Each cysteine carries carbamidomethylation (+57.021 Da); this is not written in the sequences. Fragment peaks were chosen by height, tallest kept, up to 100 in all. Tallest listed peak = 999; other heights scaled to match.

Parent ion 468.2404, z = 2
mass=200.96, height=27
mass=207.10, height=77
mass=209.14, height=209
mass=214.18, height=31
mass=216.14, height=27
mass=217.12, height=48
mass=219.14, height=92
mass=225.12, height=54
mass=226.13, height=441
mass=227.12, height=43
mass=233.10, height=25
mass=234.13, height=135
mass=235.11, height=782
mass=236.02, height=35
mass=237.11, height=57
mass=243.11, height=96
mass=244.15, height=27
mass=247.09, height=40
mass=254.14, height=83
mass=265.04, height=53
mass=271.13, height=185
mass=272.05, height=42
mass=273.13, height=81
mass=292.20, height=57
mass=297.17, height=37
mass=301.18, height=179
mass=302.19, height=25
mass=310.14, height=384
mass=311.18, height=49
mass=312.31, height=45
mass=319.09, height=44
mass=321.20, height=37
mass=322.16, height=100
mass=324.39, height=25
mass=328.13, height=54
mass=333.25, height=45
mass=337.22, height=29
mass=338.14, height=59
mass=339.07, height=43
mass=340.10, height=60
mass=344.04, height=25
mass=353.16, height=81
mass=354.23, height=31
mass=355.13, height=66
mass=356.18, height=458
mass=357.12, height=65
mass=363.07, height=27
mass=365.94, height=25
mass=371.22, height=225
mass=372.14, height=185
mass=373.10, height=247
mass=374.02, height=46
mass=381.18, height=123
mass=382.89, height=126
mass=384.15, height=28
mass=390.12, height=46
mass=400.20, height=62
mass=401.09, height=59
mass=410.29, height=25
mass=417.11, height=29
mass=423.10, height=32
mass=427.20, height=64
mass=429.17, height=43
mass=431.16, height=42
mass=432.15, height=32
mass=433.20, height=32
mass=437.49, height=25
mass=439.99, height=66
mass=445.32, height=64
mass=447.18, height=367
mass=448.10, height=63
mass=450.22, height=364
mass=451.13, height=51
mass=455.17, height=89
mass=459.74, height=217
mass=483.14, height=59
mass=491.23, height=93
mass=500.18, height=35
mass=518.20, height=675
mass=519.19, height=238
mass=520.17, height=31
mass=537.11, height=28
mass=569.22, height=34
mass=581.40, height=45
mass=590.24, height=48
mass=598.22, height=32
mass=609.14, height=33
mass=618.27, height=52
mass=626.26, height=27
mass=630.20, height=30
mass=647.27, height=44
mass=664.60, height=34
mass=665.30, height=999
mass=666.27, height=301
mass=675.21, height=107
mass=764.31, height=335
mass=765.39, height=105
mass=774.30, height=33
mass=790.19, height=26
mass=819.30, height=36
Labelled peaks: y5 (665.30); y4 (518.20); y2 (310.14); y3 (447.18); y6 (764.31); y5 iso1 (666.27); y4 iso1 (519.19); b3 (271.13); y6++ (382.89); y6 iso1 (765.39); a3 (243.11); b3-NH3 (254.14); y3 iso1 (448.10); b4-H2O (400.20); y3-H2O (429.17); b6 (626.26)
Putative peptide: GNVFAHYK
Confidence in the match: secure
Mods: none | Calculated mass: 934.4661 Da | Precursor mass error: +0.2 ppm | Share of listed intensity explained: 37% | Cleavages seen: 5 of 7 | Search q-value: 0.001 | Protein: Uncharacterized MFS-type transporter YvmA (yvmA, O34307) | Taxon: Bacillus subtilis

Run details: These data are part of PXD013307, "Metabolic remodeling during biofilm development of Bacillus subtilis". The sample originates from Bacillus subtilis subsp. subtilis NCIB 3610 = ATCC 6051 = DSM 10. The sample: strain: NCIB 3610; material: pellicle biofilm cells; time: 28 h. Proteolytic enzyme: trypsin. The technique used to fragment the peptides was HCD. Fragment tolerance: 0.5 m/z.